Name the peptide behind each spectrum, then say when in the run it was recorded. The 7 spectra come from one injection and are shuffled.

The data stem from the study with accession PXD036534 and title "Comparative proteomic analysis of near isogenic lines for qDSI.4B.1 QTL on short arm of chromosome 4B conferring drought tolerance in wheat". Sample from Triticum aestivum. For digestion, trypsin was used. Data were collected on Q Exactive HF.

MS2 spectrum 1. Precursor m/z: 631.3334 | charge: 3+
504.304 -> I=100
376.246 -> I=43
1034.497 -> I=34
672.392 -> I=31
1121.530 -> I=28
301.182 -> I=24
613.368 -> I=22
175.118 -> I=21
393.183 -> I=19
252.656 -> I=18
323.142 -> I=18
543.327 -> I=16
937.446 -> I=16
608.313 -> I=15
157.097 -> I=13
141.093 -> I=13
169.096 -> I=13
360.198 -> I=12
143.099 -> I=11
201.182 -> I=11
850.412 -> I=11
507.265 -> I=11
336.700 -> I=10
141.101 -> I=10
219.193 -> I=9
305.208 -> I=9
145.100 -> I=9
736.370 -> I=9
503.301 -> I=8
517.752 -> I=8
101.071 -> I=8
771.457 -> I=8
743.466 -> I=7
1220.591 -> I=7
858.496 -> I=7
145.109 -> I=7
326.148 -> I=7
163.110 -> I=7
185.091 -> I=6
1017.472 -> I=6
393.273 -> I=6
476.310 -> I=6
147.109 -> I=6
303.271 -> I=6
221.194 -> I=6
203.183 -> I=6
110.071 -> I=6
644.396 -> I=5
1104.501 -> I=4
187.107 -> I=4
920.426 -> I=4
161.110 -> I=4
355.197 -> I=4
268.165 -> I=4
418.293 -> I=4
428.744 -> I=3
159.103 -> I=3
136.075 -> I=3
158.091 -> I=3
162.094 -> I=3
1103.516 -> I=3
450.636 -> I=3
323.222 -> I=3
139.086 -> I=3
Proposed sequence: [iTRAQ8plex]-AQPAVSPSNQTFGQR
How sure: 0.99
Alternative assignments: none found
Assignments:
504.304 -> I=100 (b2+)
376.246 -> I=43 (b1+)
1034.497 -> I=34 (y9+)
672.392 -> I=31 (b4+)
1121.530 -> I=28 (y10+)
301.182 -> I=24 (?)
613.368 -> I=22 (?)
175.118 -> I=21 (y1+)
393.183 -> I=19 (?)
252.656 -> I=18 (?)
323.142 -> I=18 (?)
543.327 -> I=16 (?)
937.446 -> I=16 (y8+)
608.313 -> I=15 (y5+)
157.097 -> I=13 (int. SP-CO)
141.093 -> I=13 (?)
169.096 -> I=13 (int. PA)
360.198 -> I=12 (y3+)
143.099 -> I=11 (?)
201.182 -> I=11 (?)
850.412 -> I=11 (y7+)
507.265 -> I=11 (y4+)
336.700 -> I=10 (?)
141.101 -> I=10 (int. PA-CO)
219.193 -> I=9 (?)
305.208 -> I=9 (?)
145.100 -> I=9 (?)
736.370 -> I=9 (y6+)
503.301 -> I=8 (?)
517.752 -> I=8 (y9++)
101.071 -> I=8 (imm Q)
771.457 -> I=8 (b5+)
743.466 -> I=7 (a5+)
1220.591 -> I=7 (y11+)
858.496 -> I=7 (b6+)
145.109 -> I=7 (?)
326.148 -> I=7 (?)
163.110 -> I=7 (?)
185.091 -> I=6 (int. SP)
1017.472 -> I=6 (y9-NH3+)
393.273 -> I=6 (?)
476.310 -> I=6 (a2+)
147.109 -> I=6 (?)
303.271 -> I=6 (?)
221.194 -> I=6 (?)
203.183 -> I=6 (?)
110.071 -> I=6 (?)
644.396 -> I=5 (a4+)
1104.501 -> I=4 (y10-NH3+)
187.107 -> I=4 (int. VS)
920.426 -> I=4 (y8-NH3+)
161.110 -> I=4 (?)
355.197 -> I=4 (int. PAVS)
268.165 -> I=4 (int. PAV)
418.293 -> I=4 (?)
428.744 -> I=3 (?)
159.103 -> I=3 (?)
136.075 -> I=3 (?)
158.091 -> I=3 (y1-NH3+)
162.094 -> I=3 (?)
1103.516 -> I=3 (y10-H2O+)
450.636 -> I=3 (?)
323.222 -> I=3 (?)
139.086 -> I=3 (?)
RT: 26.5 min

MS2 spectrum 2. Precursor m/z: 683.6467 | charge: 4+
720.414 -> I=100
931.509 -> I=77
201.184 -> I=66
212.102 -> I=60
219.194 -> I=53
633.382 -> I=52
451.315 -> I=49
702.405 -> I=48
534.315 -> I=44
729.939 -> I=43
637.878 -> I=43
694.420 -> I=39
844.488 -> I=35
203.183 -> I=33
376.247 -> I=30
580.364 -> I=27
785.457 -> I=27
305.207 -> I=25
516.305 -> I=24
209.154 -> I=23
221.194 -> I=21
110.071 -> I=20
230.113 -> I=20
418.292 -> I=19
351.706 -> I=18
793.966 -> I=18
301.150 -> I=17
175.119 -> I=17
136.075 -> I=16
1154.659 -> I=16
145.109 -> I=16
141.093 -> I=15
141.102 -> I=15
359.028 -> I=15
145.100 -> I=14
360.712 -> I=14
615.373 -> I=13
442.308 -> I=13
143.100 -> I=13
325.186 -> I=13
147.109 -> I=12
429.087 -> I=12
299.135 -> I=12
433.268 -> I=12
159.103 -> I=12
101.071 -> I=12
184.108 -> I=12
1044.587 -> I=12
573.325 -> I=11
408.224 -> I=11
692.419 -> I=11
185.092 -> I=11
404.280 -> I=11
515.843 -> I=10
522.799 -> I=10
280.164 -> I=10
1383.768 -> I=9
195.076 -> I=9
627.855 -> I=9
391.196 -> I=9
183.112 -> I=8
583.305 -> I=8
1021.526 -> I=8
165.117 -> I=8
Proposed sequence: [iTRAQ8plex]-AGTVSPNITQAIDEFK[iTRAQ8plex]K[iTRAQ8plex]
How sure: 0.99
Alternative assignments: none found
Assignments:
720.414 -> I=100 (b5+)
931.509 -> I=77 (b7+)
201.184 -> I=66 (?)
212.102 -> I=60 (int. PN)
219.194 -> I=53 (?)
633.382 -> I=52 (b4+)
451.315 -> I=49 (y1+)
702.405 -> I=48 (b5-H2O+)
534.315 -> I=44 (b3+)
729.939 -> I=43 (y7++)
637.878 -> I=43 (y5++)
694.420 -> I=39 (y6++)
844.488 -> I=35 (y9++)
203.183 -> I=33 (?)
376.247 -> I=30 (b1+)
580.364 -> I=27 (y4++)
785.457 -> I=27 (y8-NH3++)
305.207 -> I=25 (?)
516.305 -> I=24 (b3-H2O+)
209.154 -> I=23 (?)
221.194 -> I=21 (?)
110.071 -> I=20 (?)
230.113 -> I=20 (int. TQ)
418.292 -> I=19 (?)
351.706 -> I=18 (?)
793.966 -> I=18 (y8++)
301.150 -> I=17 (int. TQA)
175.119 -> I=17 (?)
136.075 -> I=16 (?)
1154.659 -> I=16 (?)
145.109 -> I=16 (?)
141.093 -> I=15 (?)
141.102 -> I=15 (?)
359.028 -> I=15 (?)
145.100 -> I=14 (?)
360.712 -> I=14 (?)
615.373 -> I=13 (b4-H2O+)
442.308 -> I=13 (y2++)
143.100 -> I=13 (?)
325.186 -> I=13 (int. PNI)
147.109 -> I=12 (?)
429.087 -> I=12 (?)
299.135 -> I=12 (int. SPN)
433.268 -> I=12 (b2+)
159.103 -> I=12 (?)
101.071 -> I=12 (imm Q)
184.108 -> I=12 (int. PN-CO)
1044.587 -> I=12 (b8+)
573.325 -> I=11 (?)
408.224 -> I=11 (?)
692.419 -> I=11 (a5+)
185.092 -> I=11 (int. SP)
404.280 -> I=11 (?)
515.843 -> I=10 (y3++)
522.799 -> I=10 (?)
280.164 -> I=10 (?)
1383.768 -> I=9 (?)
195.076 -> I=9 (?)
627.855 -> I=9 (?)
391.196 -> I=9 (?)
183.112 -> I=8 (?)
583.305 -> I=8 (?)
1021.526 -> I=8 (?)
165.117 -> I=8 (?)
RT: 60.9 min

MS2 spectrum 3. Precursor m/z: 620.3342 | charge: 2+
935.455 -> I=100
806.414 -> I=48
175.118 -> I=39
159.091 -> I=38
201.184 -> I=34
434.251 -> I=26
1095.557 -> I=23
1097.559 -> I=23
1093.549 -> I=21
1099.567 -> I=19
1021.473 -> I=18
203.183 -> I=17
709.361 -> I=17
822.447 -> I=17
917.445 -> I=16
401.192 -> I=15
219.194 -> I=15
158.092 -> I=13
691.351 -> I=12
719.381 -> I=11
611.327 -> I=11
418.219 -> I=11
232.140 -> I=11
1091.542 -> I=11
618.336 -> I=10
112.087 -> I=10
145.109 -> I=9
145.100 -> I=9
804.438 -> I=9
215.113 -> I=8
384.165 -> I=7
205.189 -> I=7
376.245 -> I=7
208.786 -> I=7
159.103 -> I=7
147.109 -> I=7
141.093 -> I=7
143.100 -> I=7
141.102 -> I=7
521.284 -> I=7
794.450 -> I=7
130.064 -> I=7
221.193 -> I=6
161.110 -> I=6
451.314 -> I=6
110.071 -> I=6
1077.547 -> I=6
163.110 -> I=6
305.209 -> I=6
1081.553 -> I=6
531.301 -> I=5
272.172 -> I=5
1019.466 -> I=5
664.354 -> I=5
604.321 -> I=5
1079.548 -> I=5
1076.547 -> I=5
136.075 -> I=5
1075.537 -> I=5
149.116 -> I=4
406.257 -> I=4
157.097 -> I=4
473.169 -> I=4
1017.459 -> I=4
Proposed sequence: [iTRAQ8plex]-ESTSLWGR
How sure: 0.99
Alternative assignments: none found
Assignments:
935.455 -> I=100 (?)
806.414 -> I=48 (y7+)
175.118 -> I=39 (y1+)
159.091 -> I=38 (imm W)
201.184 -> I=34 (?)
434.251 -> I=26 (b1+)
1095.557 -> I=23 (?)
1097.559 -> I=23 (?)
1093.549 -> I=21 (?)
1099.567 -> I=19 (?)
1021.473 -> I=18 (?)
203.183 -> I=17 (?)
709.361 -> I=17 (b4+)
822.447 -> I=17 (b5+)
917.445 -> I=16 (?)
401.192 -> I=15 (y3-NH3+)
219.194 -> I=15 (?)
158.092 -> I=13 (y1-NH3+)
691.351 -> I=12 (b4-H2O+)
719.381 -> I=11 (y6+)
611.327 -> I=11 (parent-H2O++)
418.219 -> I=11 (y3+)
232.140 -> I=11 (y2+)
1091.542 -> I=11 (?)
618.336 -> I=10 (y5+)
112.087 -> I=10 (imm R-NH3)
145.109 -> I=9 (?)
145.100 -> I=9 (?)
804.438 -> I=9 (b5-H2O+)
215.113 -> I=8 (y2-NH3+)
384.165 -> I=7 (?)
205.189 -> I=7 (?)
376.245 -> I=7 (?)
208.786 -> I=7 (?)
159.103 -> I=7 (?)
147.109 -> I=7 (?)
141.093 -> I=7 (?)
143.100 -> I=7 (?)
141.102 -> I=7 (?)
521.284 -> I=7 (b2+)
794.450 -> I=7 (a5+)
130.064 -> I=7 (?)
221.193 -> I=6 (?)
161.110 -> I=6 (?)
451.314 -> I=6 (?)
110.071 -> I=6 (?)
1077.547 -> I=6 (?)
163.110 -> I=6 (?)
305.209 -> I=6 (intact tag)
1081.553 -> I=6 (?)
531.301 -> I=5 (y4+)
272.172 -> I=5 (?)
1019.466 -> I=5 (?)
664.354 -> I=5 (?)
604.321 -> I=5 (b3-H2O+)
1079.548 -> I=5 (?)
1076.547 -> I=5 (?)
136.075 -> I=5 (?)
1075.537 -> I=5 (?)
149.116 -> I=4 (?)
406.257 -> I=4 (a1+)
157.097 -> I=4 (?)
473.169 -> I=4 (?)
1017.459 -> I=4 (?)
RT: 31.4 min

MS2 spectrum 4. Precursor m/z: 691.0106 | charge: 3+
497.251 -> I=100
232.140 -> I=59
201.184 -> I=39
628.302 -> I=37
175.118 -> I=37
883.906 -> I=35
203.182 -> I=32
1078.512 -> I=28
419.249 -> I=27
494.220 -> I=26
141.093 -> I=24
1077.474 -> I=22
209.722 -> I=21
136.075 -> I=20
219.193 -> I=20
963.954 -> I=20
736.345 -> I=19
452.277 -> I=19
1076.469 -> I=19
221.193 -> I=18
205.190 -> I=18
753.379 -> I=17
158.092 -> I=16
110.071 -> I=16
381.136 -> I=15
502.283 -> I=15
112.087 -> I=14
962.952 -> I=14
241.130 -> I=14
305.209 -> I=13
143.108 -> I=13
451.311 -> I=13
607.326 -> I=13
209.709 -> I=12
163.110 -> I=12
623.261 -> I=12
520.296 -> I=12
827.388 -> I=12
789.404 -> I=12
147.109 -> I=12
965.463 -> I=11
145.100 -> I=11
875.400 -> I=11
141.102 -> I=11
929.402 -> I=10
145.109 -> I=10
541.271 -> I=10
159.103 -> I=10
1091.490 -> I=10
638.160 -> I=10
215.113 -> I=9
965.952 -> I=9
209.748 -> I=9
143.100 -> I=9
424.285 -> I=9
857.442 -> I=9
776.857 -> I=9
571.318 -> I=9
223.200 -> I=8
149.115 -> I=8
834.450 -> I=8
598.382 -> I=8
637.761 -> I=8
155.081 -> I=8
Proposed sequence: [iTRAQ8plex]-NTSINEDTRLELGC[Methylthio]R
How sure: 0.98
Alternative assignments: none found
Assignments:
497.251 -> I=100 (y8++)
232.140 -> I=59 (?)
201.184 -> I=39 (?)
628.302 -> I=37 (?)
175.118 -> I=37 (y1+)
883.906 -> I=35 (?)
203.182 -> I=32 (?)
1078.512 -> I=28 (b7+)
419.249 -> I=27 (b1+)
494.220 -> I=26 (y4+)
141.093 -> I=24 (?)
1077.474 -> I=22 (?)
209.722 -> I=21 (?)
136.075 -> I=20 (?)
219.193 -> I=20 (?)
963.954 -> I=20 (?)
736.345 -> I=19 (y6+)
452.277 -> I=19 (?)
1076.469 -> I=19 (?)
221.193 -> I=18 (?)
205.190 -> I=18 (?)
753.379 -> I=17 (?)
158.092 -> I=16 (y1-NH3+)
110.071 -> I=16 (?)
381.136 -> I=15 (y3+)
502.283 -> I=15 (b2-H2O+)
112.087 -> I=14 (imm R-NH3)
962.952 -> I=14 (?)
241.130 -> I=14 (?)
305.209 -> I=13 (intact tag)
143.108 -> I=13 (?)
451.311 -> I=13 (?)
607.326 -> I=13 (b3+)
209.709 -> I=12 (?)
163.110 -> I=12 (?)
623.261 -> I=12 (y5+)
520.296 -> I=12 (b2+)
827.388 -> I=12 (?)
789.404 -> I=12 (b11++)
147.109 -> I=12 (?)
965.463 -> I=11 (?)
145.100 -> I=11 (?)
875.400 -> I=11 (?)
141.102 -> I=11 (?)
929.402 -> I=10 (?)
145.109 -> I=10 (?)
541.271 -> I=10 (?)
159.103 -> I=10 (?)
1091.490 -> I=10 (y9-NH3+)
638.160 -> I=10 (?)
215.113 -> I=9 (?)
965.952 -> I=9 (?)
209.748 -> I=9 (?)
143.100 -> I=9 (?)
424.285 -> I=9 (?)
857.442 -> I=9 (?)
776.857 -> I=9 (?)
571.318 -> I=9 (?)
223.200 -> I=8 (?)
149.115 -> I=8 (?)
834.450 -> I=8 (b5+)
598.382 -> I=8 (?)
637.761 -> I=8 (?)
155.081 -> I=8 (?)
RT: 43.1 min

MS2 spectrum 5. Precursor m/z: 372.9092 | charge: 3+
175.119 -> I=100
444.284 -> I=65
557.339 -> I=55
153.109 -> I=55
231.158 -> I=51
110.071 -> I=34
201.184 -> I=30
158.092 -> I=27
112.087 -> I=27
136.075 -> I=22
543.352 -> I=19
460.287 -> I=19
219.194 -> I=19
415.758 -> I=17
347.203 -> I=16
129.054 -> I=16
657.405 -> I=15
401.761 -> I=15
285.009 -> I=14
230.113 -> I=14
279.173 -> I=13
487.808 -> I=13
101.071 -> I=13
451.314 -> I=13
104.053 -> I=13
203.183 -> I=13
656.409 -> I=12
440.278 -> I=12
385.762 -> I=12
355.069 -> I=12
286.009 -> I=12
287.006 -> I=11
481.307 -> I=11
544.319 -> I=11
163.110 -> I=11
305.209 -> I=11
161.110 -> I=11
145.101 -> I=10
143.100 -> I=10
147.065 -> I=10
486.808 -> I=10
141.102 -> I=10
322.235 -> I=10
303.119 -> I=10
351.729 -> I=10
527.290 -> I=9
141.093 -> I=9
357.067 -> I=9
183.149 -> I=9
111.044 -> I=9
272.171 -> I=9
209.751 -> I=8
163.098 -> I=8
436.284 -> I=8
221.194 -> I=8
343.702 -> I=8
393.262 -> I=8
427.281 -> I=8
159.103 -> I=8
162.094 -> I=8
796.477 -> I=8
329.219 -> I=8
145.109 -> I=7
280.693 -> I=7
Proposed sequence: [iTRAQ8plex]-RVPLTAR
How sure: 0.99
Alternative assignments: none found
Assignments:
175.119 -> I=100 (y1+)
444.284 -> I=65 (?)
557.339 -> I=55 (y5+)
153.109 -> I=55 (?)
231.158 -> I=51 (b1++)
110.071 -> I=34 (?)
201.184 -> I=30 (?)
158.092 -> I=27 (y1-NH3+)
112.087 -> I=27 (imm R-NH3)
136.075 -> I=22 (?)
543.352 -> I=19 (b2-NH3+)
460.287 -> I=19 (y4+)
219.194 -> I=19 (?)
415.758 -> I=17 (?)
347.203 -> I=16 (y3+)
129.054 -> I=16 (?)
657.405 -> I=15 (?)
401.761 -> I=15 (?)
285.009 -> I=14 (?)
230.113 -> I=14 (?)
279.173 -> I=13 (y5++)
487.808 -> I=13 (?)
101.071 -> I=13 (?)
451.314 -> I=13 (?)
104.053 -> I=13 (?)
203.183 -> I=13 (?)
656.409 -> I=12 (y6+)
440.278 -> I=12 (?)
385.762 -> I=12 (b4++)
355.069 -> I=12 (?)
286.009 -> I=12 (?)
287.006 -> I=11 (?)
481.307 -> I=11 (?)
544.319 -> I=11 (?)
163.110 -> I=11 (?)
305.209 -> I=11 (intact tag)
161.110 -> I=11 (?)
145.101 -> I=10 (?)
143.100 -> I=10 (?)
147.065 -> I=10 (?)
486.808 -> I=10 (?)
141.102 -> I=10 (?)
322.235 -> I=10 (?)
303.119 -> I=10 (?)
351.729 -> I=10 (?)
527.290 -> I=9 (?)
141.093 -> I=9 (?)
357.067 -> I=9 (?)
183.149 -> I=9 (?)
111.044 -> I=9 (?)
272.171 -> I=9 (?)
209.751 -> I=8 (?)
163.098 -> I=8 (?)
436.284 -> I=8 (b5++)
221.194 -> I=8 (?)
343.702 -> I=8 (?)
393.262 -> I=8 (?)
427.281 -> I=8 (b5-H2O++)
159.103 -> I=8 (?)
162.094 -> I=8 (?)
796.477 -> I=8 (?)
329.219 -> I=8 (b3++)
145.109 -> I=7 (?)
280.693 -> I=7 (b2++)
RT: 19.9 min

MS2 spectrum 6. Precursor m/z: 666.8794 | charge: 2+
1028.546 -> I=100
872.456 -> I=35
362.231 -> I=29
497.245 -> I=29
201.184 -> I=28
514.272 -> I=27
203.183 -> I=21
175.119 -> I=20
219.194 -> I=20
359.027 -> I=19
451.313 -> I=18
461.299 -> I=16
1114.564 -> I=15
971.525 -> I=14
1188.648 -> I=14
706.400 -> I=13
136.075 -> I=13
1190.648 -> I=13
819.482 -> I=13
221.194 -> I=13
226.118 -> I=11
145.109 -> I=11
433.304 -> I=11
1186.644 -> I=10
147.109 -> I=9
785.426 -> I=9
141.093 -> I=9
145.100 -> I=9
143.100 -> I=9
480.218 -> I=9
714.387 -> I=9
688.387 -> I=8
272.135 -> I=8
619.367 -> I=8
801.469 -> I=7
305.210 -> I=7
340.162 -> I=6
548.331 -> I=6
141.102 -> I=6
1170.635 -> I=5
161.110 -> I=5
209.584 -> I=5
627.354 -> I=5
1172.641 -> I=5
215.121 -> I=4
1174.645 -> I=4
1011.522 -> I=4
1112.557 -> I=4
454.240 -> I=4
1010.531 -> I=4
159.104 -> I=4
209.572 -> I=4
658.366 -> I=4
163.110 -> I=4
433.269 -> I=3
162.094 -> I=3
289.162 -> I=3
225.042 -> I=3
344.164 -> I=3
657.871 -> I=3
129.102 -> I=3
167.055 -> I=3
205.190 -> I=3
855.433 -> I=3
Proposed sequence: [iTRAQ8plex]-GVSASLPQNR
How sure: 0.99
Alternative assignments: none found
Assignments:
1028.546 -> I=100 (?)
872.456 -> I=35 (y8+)
362.231 -> I=29 (b1+)
497.245 -> I=29 (y4-NH3+)
201.184 -> I=28 (?)
514.272 -> I=27 (y4+)
203.183 -> I=21 (?)
175.119 -> I=20 (y1+)
219.194 -> I=20 (?)
359.027 -> I=19 (?)
451.313 -> I=18 (?)
461.299 -> I=16 (b2+)
1114.564 -> I=15 (?)
971.525 -> I=14 (y9+)
1188.648 -> I=14 (?)
706.400 -> I=13 (b5+)
136.075 -> I=13 (?)
1190.648 -> I=13 (?)
819.482 -> I=13 (b6+)
221.194 -> I=13 (?)
226.118 -> I=11 (?)
145.109 -> I=11 (?)
433.304 -> I=11 (a2+)
1186.644 -> I=10 (?)
147.109 -> I=9 (?)
785.426 -> I=9 (y7+)
141.093 -> I=9 (?)
145.100 -> I=9 (?)
143.100 -> I=9 (?)
480.218 -> I=9 (?)
714.387 -> I=9 (y6+)
688.387 -> I=8 (b5-H2O+)
272.135 -> I=8 (y2-NH3+)
619.367 -> I=8 (b4+)
801.469 -> I=7 (b6-H2O+)
305.210 -> I=7 (intact tag)
340.162 -> I=6 (int. PQN)
548.331 -> I=6 (b3+)
141.102 -> I=6 (?)
1170.635 -> I=5 (?)
161.110 -> I=5 (?)
209.584 -> I=5 (?)
627.354 -> I=5 (y5+)
1172.641 -> I=5 (?)
215.121 -> I=4 (?)
1174.645 -> I=4 (?)
1011.522 -> I=4 (?)
1112.557 -> I=4 (?)
454.240 -> I=4 (?)
1010.531 -> I=4 (?)
159.104 -> I=4 (?)
209.572 -> I=4 (?)
658.366 -> I=4 (parent-NH3++)
163.110 -> I=4 (?)
433.269 -> I=3 (?)
162.094 -> I=3 (?)
289.162 -> I=3 (y2+)
225.042 -> I=3 (?)
344.164 -> I=3 (?)
657.871 -> I=3 (parent-H2O++)
129.102 -> I=3 (?)
167.055 -> I=3 (?)
205.190 -> I=3 (?)
855.433 -> I=3 (y8-NH3+)
RT: 23.2 min

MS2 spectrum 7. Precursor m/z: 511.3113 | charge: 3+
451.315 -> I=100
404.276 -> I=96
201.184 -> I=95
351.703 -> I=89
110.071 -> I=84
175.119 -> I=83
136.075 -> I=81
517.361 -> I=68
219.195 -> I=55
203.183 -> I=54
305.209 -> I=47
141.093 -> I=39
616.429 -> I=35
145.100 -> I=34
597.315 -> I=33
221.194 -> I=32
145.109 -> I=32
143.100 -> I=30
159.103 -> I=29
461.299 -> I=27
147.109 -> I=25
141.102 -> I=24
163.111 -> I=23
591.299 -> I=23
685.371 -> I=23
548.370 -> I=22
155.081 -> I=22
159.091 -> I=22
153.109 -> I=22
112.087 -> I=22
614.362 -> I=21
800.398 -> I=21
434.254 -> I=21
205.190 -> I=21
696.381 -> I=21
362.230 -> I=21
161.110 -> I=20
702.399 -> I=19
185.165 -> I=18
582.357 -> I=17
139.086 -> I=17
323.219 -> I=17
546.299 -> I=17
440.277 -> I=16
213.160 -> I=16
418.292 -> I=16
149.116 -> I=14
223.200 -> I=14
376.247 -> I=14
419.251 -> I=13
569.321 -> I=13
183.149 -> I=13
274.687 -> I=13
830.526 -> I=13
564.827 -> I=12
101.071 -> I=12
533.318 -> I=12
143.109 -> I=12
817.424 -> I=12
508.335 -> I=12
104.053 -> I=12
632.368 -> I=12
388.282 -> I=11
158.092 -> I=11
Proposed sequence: [iTRAQ8plex]-VLVVDGGGSLRR
How sure: 0.99
Alternative assignments: none found
Assignments:
451.315 -> I=100 (?)
404.276 -> I=96 (b1+)
201.184 -> I=95 (?)
351.703 -> I=89 (y7++)
110.071 -> I=84 (?)
175.119 -> I=83 (y1+)
136.075 -> I=81 (?)
517.361 -> I=68 (b2+)
219.195 -> I=55 (?)
203.183 -> I=54 (?)
305.209 -> I=47 (intact tag)
141.093 -> I=39 (?)
616.429 -> I=35 (b3+)
145.100 -> I=34 (?)
597.315 -> I=33 (?)
221.194 -> I=32 (?)
145.109 -> I=32 (?)
143.100 -> I=30 (?)
159.103 -> I=29 (?)
461.299 -> I=27 (?)
147.109 -> I=25 (?)
141.102 -> I=24 (?)
163.111 -> I=23 (?)
591.299 -> I=23 (?)
685.371 -> I=23 (y7-NH3+)
548.370 -> I=22 (?)
155.081 -> I=22 (?)
159.091 -> I=22 (?)
153.109 -> I=22 (?)
112.087 -> I=22 (imm R-NH3)
614.362 -> I=21 (?)
800.398 -> I=21 (y8-NH3+)
434.254 -> I=21 (?)
205.190 -> I=21 (?)
696.381 -> I=21 (?)
362.230 -> I=21 (?)
161.110 -> I=20 (?)
702.399 -> I=19 (y7+)
185.165 -> I=18 (?)
582.357 -> I=17 (?)
139.086 -> I=17 (?)
323.219 -> I=17 (?)
546.299 -> I=17 (?)
440.277 -> I=16 (?)
213.160 -> I=16 (?)
418.292 -> I=16 (?)
149.116 -> I=14 (?)
223.200 -> I=14 (?)
376.247 -> I=14 (?)
419.251 -> I=13 (?)
569.321 -> I=13 (?)
183.149 -> I=13 (?)
274.687 -> I=13 (?)
830.526 -> I=13 (b5+)
564.827 -> I=12 (y11++)
101.071 -> I=12 (?)
533.318 -> I=12 (?)
143.109 -> I=12 (?)
817.424 -> I=12 (y8+)
508.335 -> I=12 (?)
104.053 -> I=12 (?)
632.368 -> I=12 (?)
388.282 -> I=11 (?)
158.092 -> I=11 (y1-NH3+)
RT: 36.5 min